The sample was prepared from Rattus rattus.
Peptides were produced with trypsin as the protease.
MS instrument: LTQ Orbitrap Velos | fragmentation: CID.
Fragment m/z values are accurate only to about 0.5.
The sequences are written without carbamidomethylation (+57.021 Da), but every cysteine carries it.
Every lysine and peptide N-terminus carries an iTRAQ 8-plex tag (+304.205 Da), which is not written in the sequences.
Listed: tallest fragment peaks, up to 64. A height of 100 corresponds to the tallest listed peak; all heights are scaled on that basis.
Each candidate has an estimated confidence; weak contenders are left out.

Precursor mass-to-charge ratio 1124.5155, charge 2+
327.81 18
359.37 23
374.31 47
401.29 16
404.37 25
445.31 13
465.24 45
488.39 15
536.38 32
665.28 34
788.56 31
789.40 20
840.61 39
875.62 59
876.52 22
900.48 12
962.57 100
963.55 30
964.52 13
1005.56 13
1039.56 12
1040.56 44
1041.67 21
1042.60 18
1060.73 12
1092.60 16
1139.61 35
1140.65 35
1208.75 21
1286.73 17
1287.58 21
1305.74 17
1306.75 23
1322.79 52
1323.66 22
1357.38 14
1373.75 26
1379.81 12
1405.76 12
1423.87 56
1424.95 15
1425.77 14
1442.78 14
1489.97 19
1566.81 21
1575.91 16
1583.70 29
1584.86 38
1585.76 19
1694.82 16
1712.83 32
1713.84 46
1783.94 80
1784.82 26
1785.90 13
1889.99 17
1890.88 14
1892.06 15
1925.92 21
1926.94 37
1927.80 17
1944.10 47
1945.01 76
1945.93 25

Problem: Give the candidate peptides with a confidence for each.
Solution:
#1 CAECTNVFSSGGGEELAR (almost certain, 99%)

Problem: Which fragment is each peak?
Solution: 359.37 y3, 465.24 b1, 488.39 y4, 536.38 b2, 665.28 b3, 788.56 y8, 875.62 y9, 876.52 y9 13C, 962.57 y10, 963.55 y10 13C, 1040.56 b6, 1041.67 b6 13C, 1092.60 y11-NH3, 1139.61 b7, 1208.75 y12, 1286.73 b8, 1305.74 y13-NH3, 1322.79 y13, 1323.66 y13 13C, 1373.75 b9, 1405.76 y14-H2O, 1423.87 y14, 1424.95 y14 13C, 1442.78 b10-H2O, 1566.81 y15-NH3, 1583.70 y15, 1694.82 y16-H2O, 1712.83 y16, 1783.94 y17, 1784.82 y17 13C, 1889.99 b15, 1890.88 b15 13C

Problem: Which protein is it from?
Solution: Cytosolic Fe-S cluster assembly factor NUBP2 (Nubp2, Q68FS1, Rattus norvegicus), residues 199 to 216.

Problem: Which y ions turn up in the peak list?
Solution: y3, y4, y8, y9, y10, y12, y13, y14, y15, y16 and y17.

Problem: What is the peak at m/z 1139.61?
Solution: The peak at m/z 1139.61 is assigned to b7, which represents the first 7 residues (CAECTNV), charge 1+.

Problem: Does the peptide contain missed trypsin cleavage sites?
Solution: No.